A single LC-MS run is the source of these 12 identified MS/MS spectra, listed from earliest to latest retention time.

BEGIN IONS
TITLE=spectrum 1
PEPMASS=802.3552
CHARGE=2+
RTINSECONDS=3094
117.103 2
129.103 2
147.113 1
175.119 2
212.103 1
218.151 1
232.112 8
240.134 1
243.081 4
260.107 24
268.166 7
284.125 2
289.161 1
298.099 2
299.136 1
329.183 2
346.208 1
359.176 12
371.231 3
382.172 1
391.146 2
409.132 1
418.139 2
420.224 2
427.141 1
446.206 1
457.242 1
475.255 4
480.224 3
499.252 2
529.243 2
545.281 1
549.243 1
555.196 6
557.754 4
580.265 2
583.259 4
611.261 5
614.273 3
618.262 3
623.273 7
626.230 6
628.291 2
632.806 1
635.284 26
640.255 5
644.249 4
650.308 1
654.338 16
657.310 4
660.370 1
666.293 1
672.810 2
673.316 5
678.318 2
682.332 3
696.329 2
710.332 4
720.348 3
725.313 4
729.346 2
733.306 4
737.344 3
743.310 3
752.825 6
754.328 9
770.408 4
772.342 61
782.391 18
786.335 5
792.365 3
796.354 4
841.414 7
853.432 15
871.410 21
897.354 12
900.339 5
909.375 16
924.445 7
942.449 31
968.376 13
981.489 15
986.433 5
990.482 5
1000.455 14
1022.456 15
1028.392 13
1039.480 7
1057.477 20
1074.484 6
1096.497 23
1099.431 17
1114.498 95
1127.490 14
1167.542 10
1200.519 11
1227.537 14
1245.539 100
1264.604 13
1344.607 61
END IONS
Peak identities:
mz,ion
129.103,y1-H2O
147.113,y1
218.151,y2
232.112,a2
260.107,b2
298.099,HC(+57.02) internal
329.183,y3-NH3
346.208,y3
359.176,b3
391.146,C(+57.02)VM internal
409.132,HC(+57.02)E-H2O internal
418.139,C(+57.02)EQ internal
427.141,HC(+57.02)E internal
457.242,y4-H2O
475.255,y4
529.243,y9++
549.243,y10-NH3++
555.196,HC(+57.02)EQ internal
557.754,y10++
614.273,y11-H2O++
618.262,y5-NH3
623.273,y11++
635.284,y5
644.249,b6-H2O
672.810,y12++
733.306,b7
752.825,y13++
754.328,y6-H2O
772.342,y6
871.410,y7
924.445,y8-H2O
942.449,y8
1057.477,y9
1096.497,y10-H2O
1114.498,y10
1227.537,y11-H2O
1245.539,y11
1344.607,y12
Matches: {"VC(+57.02)VMGDAVHC(+57.02)EQAK": 0.99}
Intensity explained: 61%
Protein: Ribosomal protein (BN1205_030320, B9PZT4)
Protein's organism: Toxoplasma gondii
Measured neutral mass: 1602.696 Da

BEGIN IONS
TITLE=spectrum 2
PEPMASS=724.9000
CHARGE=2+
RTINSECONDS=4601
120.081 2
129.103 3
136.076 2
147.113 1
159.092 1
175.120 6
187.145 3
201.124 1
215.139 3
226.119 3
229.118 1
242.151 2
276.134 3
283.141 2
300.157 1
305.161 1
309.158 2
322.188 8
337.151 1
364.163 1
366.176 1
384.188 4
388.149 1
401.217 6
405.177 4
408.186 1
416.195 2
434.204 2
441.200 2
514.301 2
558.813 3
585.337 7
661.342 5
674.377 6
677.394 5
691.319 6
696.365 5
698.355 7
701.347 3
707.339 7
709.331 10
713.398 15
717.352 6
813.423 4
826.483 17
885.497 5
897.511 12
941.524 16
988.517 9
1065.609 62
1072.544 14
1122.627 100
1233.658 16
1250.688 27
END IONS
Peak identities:
mz,ion
175.120,y1
226.119,PQ internal
242.151,LQ internal
283.141,PQG internal
309.158,b3-H2O
366.176,b4-H2O
384.188,b4
401.217,y3
514.301,y4
585.337,y5
674.377,y13++
696.365,y6-NH3
713.398,y6
826.483,y7
897.511,y8
1065.609,y10
1122.627,y11
1233.658,y12-NH3
1250.688,y12
Matches: {"TPQGPAALQALPER": 0.99}
Intensity explained: 67%
Measured neutral mass: 1447.785 Da

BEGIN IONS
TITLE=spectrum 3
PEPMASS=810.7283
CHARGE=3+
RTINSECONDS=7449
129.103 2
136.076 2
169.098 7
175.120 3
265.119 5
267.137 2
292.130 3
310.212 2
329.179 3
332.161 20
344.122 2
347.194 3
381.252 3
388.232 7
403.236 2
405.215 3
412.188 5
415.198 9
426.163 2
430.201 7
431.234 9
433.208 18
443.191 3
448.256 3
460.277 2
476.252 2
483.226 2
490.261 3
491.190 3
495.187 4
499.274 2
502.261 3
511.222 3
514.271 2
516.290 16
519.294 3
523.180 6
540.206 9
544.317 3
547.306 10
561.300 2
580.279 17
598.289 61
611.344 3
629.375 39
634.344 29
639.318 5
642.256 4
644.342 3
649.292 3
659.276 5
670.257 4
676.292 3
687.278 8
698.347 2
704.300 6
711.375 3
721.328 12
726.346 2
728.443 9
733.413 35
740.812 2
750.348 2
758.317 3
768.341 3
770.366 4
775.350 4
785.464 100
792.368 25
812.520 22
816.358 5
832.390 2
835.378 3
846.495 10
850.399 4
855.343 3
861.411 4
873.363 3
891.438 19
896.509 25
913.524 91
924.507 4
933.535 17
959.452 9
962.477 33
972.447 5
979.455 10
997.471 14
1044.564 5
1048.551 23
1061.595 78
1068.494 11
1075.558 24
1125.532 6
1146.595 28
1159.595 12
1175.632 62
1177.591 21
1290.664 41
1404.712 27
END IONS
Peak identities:
mz,ion
129.103,y1-H2O
136.076,imm(Y)
329.179,y3-H2O
347.194,y3
448.256,a4
460.277,y4
476.252,b4
547.306,y5
634.344,y6
639.318,b5
733.413,y7
740.812,b13-NH3++
750.348,b6-H2O
768.341,b6
846.495,y8
933.535,y9
979.455,b8-H2O
997.471,b8
1048.551,y10
1068.494,b9
1125.532,b10
1159.595,y11-H2O
1177.591,y11
Matches: {"FKAEYEQTAGQEDSLVSSLEAK": 0.99}
Intensity explained: 19%
Protein: V-type proton ATPase subunit G (BN1205_005430, B9PPX9)
Protein's organism: Toxoplasma gondii
Measured neutral mass: 2429.163 Da
Likely co-fragmented peptide: YGAALALAVAC(+57.02)AGTGQK (2+), giving b3 292.130, y5 490.261, y6 561.300, y7 721.328, y8 792.368, y9 891.438, y10 962.477, y11 1075.558, y12 1146.595, b14 1290.664

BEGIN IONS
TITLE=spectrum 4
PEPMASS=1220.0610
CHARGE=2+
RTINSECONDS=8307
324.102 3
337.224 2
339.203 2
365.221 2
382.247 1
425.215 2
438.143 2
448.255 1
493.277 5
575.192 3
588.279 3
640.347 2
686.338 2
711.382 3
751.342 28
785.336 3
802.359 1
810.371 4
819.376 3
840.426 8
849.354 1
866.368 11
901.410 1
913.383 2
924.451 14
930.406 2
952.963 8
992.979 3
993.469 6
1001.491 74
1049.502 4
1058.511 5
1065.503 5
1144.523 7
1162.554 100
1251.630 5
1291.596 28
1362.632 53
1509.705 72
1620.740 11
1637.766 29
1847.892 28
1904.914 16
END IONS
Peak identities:
mz,ion
324.102,b2
339.203,PLQ internal
365.221,PGPL internal
425.215,y3
438.143,b3
493.277,PGPLQ internal
575.192,b5-NH3
588.279,y4
640.347,PGPLQF internal
751.342,y5
785.336,b7-NH3
802.359,b7
810.371,y13-H2O++
819.376,y13++
866.368,y6
913.383,b8-NH3
924.451,y15++
930.406,b8
952.963,y16++
992.979,y17-NH3++
1001.491,y17++
1049.502,y18-H2O++
1058.511,y18++
1065.503,y8
1162.554,y9
1291.596,y10
1362.632,y11
1509.705,y12
1620.740,y13-NH3
1637.766,y13
1847.892,y15
1904.914,y16
Matches: {"YC(+57.02)NPGPLQFAEPAKDYYYSR": 0.99}
Intensity explained: 93%
Protein: Pyrophosphate--fructose 6-phosphate 1-phosphotransferase (BN1205_067980, B9Q857)
Protein's organism: Toxoplasma gondii
Measured neutral mass: 2438.107 Da

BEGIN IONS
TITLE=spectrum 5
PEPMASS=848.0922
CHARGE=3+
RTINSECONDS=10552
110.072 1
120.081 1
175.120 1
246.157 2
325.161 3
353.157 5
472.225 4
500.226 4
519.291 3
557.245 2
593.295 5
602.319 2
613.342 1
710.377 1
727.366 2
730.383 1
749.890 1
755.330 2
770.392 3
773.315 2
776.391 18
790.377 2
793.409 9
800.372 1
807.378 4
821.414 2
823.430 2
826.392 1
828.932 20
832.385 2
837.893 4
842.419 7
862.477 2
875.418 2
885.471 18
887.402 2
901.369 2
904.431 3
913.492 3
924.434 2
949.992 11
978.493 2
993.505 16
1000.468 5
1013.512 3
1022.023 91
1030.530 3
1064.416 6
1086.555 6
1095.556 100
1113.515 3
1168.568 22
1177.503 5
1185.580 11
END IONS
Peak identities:
mz,ion
110.072,imm(H)
120.081,imm(F)
175.120,y1
246.157,y2
325.161,a4
353.157,b4
500.226,b5
557.245,b6
593.295,y10++
749.890,y13++
773.315,b8
776.391,y21+++
793.409,y14++
828.932,y15++
842.419,precursor-NH3+++
885.471,y16++
949.992,y17++
993.505,y18++
1000.468,y8-NH3
1013.512,y19-NH3++
1022.023,y19++
1086.555,y20-H2O++
1095.556,y20++
1168.568,y10-NH3
1185.580,y10
Matches: {"SGAHFGSEIASSLLPAVEEREEAR": 0.90}
Intensity explained: 84%
Protein: Casein kinase II subunit beta (BN1205_019920, B9PID4)
Protein's organism: Toxoplasma gondii
Measured neutral mass: 2541.255 Da

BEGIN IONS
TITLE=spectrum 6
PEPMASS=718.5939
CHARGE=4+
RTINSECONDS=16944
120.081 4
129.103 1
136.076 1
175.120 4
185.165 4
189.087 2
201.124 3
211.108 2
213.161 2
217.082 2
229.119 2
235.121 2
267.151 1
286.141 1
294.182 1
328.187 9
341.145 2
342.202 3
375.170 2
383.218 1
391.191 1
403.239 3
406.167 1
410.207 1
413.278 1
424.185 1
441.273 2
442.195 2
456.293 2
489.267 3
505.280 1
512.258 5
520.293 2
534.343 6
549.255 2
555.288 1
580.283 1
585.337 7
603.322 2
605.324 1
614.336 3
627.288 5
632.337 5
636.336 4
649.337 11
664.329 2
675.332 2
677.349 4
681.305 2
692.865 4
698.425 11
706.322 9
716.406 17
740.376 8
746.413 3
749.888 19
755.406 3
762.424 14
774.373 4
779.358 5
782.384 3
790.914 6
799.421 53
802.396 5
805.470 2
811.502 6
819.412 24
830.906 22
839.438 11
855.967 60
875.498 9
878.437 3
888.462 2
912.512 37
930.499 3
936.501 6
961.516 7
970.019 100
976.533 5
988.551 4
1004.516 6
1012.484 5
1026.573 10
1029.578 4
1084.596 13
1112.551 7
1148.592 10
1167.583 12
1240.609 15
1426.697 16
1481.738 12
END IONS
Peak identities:
mz,ion
120.081,imm(F)
175.120,y1
189.087,a2
217.082,b2
383.218,y3
512.258,y4
627.288,y5
740.376,y6
782.384,y12++
830.906,y13++
839.438,y7
878.437,y14-H2O++
1112.551,y9
1240.609,y10
1426.697,y11
Matches: {"SEEEFFVETIPHWQC(+57.02)IVLDEAHR": 0.99}
Intensity explained: 15%
Protein: SNF2 family N-terminal domain containing protein (BN1205_060250, B9Q6I4)
Protein's organism: Toxoplasma gondii
Measured neutral mass: 2870.346 Da

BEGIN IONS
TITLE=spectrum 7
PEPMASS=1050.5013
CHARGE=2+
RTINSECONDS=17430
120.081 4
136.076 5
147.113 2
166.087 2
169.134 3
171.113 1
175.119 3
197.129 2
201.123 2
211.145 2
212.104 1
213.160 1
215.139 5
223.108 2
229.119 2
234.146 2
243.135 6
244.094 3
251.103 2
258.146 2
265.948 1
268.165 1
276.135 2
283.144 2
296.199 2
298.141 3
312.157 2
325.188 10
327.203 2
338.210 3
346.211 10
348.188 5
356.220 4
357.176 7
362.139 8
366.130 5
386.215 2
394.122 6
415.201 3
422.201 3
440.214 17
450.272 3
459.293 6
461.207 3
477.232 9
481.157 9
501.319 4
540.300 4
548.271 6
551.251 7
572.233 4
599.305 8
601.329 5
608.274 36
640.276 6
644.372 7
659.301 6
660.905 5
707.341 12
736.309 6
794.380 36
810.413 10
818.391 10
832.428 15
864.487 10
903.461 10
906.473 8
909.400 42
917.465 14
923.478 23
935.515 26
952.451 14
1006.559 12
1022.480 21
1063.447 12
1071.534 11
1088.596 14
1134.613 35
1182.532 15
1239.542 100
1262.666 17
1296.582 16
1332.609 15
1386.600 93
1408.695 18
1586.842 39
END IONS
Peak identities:
mz,ion
120.081,imm(F)
136.076,imm(Y)
147.113,y1
258.146,y2-NH3
298.141,b3
346.211,y3
459.293,y4
461.207,b4
864.487,y7
935.515,y8
1006.559,y9
1134.613,y10
1262.666,y11
Matches: {"(-17.03)-QVSYDDFQQAAEYLIAQK": 0.90}
Intensity explained: 15%
Protein: Prolyl endopeptidase (BN1205_033470, B9QH13)
Protein's organism: Toxoplasma gondii
Measured neutral mass: 2098.988 Da

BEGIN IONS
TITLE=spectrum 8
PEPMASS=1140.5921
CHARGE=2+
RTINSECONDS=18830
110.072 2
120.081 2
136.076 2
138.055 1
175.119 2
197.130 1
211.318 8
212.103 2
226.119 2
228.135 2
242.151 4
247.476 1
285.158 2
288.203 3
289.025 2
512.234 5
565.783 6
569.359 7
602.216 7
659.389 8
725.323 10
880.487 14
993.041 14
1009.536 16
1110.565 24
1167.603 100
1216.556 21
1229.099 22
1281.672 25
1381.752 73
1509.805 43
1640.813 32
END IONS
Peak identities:
mz,ion
120.081,imm(F)
175.119,y1
242.151,b2
512.234,b5-NH3
880.487,y8
1009.536,y9
1110.565,y10
1167.603,y11
1381.752,y13
1509.805,y14
Matches: {"IQASELEQTIGTEFLSSLSAR": 0.90}
Intensity explained: 61%
Protein: Ppg3, putative (BN1205_080870, B9Q1E1)
Protein's organism: Toxoplasma gondii
Measured neutral mass: 2279.170 Da

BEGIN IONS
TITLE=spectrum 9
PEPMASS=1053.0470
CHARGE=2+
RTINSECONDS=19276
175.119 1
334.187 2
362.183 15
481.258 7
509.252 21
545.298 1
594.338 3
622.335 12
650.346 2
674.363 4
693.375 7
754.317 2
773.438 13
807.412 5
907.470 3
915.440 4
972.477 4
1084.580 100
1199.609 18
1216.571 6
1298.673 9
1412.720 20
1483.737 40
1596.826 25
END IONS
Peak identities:
mz,ion
175.119,y1
334.187,a3
362.183,b3
481.258,a4
509.252,b4
594.338,a5
622.335,b5
674.363,y5
693.375,b6
773.438,y6
807.412,b7
1084.580,y9
1199.609,y10
1298.673,y11
1412.720,y12
1596.826,y14
Matches: {"(-17.03)-QIHFLANVDPVDVWLAER": 0.99}
Intensity explained: 81%
Measured neutral mass: 2104.079 Da

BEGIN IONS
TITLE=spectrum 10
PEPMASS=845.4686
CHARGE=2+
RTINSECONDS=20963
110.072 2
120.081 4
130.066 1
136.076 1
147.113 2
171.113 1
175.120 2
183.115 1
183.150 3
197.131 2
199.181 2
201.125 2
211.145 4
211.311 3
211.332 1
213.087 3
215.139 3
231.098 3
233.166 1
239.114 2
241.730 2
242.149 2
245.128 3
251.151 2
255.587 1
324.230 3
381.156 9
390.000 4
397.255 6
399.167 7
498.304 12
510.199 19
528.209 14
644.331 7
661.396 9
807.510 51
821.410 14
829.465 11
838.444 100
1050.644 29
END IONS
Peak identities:
mz,ion
110.072,imm(H)
147.113,y1
381.156,b3-H2O
397.255,y3
399.167,b3
498.304,y4
510.199,b4-H2O
528.209,b4
807.510,y7
Matches: {"(-17.03)-QWTEILEPLVTHLK": 0.90}
Intensity explained: 35%
Protein: Pre-rRNA-processing protein PNO1 (BN1205_087040, B9Q2D7)
Protein's organism: Toxoplasma gondii
Measured neutral mass: 1688.923 Da

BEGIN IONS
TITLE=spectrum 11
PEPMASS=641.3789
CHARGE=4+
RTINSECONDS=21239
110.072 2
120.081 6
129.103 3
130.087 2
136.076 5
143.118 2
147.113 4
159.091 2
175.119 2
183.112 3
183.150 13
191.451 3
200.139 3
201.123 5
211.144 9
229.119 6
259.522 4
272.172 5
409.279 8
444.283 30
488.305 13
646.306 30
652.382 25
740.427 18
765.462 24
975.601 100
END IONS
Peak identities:
mz,ion
110.072,imm(H)
129.103,y1-H2O
130.087,y1-NH3
147.113,y1
159.091,imm(W)
183.150,PL-CO internal
201.123,a2
211.144,PL internal
229.119,b2
444.283,y4
488.305,y9++
652.382,y6
765.462,y7
975.601,y9
Matches: {"LDPLTASLLWHGAVLPLIAHPSLK": 0.90}
Intensity explained: 73%
Measured neutral mass: 2561.486 Da

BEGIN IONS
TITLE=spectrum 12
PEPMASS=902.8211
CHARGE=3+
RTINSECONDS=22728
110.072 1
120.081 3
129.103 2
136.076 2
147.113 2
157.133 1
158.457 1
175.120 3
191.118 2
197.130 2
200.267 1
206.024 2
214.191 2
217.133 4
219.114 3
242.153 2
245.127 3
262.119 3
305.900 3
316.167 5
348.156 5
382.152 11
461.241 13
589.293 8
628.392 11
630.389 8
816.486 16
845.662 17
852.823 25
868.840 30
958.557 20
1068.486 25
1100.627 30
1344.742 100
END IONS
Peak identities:
mz,ion
120.081,imm(F)
129.103,y1-H2O
147.113,y1
191.118,a2
217.133,PF-CO internal
219.114,b2
242.153,QI internal
245.127,PF internal
316.167,APF internal
348.156,b3
461.241,b4
630.389,y5
816.486,y7
958.557,y9
1100.627,y11
1344.742,y13
Matches: {"AFELIASSSSNALAPFAAAASVLEQIK": 0.90}
Intensity explained: 59%
Protein: Putative transmembrane protein (BN1205_014290, A0A125YJ25)
Protein's organism: Toxoplasma gondii
Measured neutral mass: 2705.441 Da

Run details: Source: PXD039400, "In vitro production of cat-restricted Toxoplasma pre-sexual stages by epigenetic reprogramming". Species listed for the study: Homo sapiens and Toxoplasma gondii RH. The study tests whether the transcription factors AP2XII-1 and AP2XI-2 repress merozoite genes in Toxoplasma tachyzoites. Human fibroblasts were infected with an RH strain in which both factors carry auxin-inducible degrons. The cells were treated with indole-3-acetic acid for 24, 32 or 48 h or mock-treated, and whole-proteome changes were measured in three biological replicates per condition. Recorded for this sample: strain: RH AP2XII-1 mAID / AP2XI-2 mAID; material: infected human foreskin fibroblast cells; genotype: AP2XII-1 and AP2XI-2 conditional double knockdown (auxin-inducible degron); treatment: indole-3-acetic acid (AP2 depletion); time: 48 h; medium: DMEM with 10% fetal bovine serum. Proteolysis was carried out with trypsin. Spectrometer: Q Exactive HF.